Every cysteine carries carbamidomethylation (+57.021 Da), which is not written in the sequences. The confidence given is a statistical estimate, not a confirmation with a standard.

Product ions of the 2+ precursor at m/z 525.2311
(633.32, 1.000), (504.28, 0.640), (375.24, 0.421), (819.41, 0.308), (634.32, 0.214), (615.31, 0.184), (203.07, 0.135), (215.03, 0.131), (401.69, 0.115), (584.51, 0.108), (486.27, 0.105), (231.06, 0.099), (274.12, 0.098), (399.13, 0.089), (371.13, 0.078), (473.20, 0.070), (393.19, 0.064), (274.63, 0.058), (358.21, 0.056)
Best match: DDWEEK(+72.02)R
How sure: 0.75
Peak identities:
633.32  y4
504.28  y3
375.24  y2
819.41  y5
615.31  y4-H2O
203.07  a2
401.69  y5-NH3++
486.27  y3-H2O
231.06  b2
399.13  b3-H2O
358.21  y2-NH3

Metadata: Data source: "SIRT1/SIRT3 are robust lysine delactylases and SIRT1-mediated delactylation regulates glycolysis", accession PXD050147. Origin (species): Homo sapiens. The sample: strain: HepG2; material: cells; health: hepatoblastoma; genotype: SIRT1 knockout; extract: lysine lactylation peptide enrichment (pan anti-Kla). Proteolytic enzyme: trypsin. Fragmentation was carried out by HCD, with Q Exactive HF as the instrument.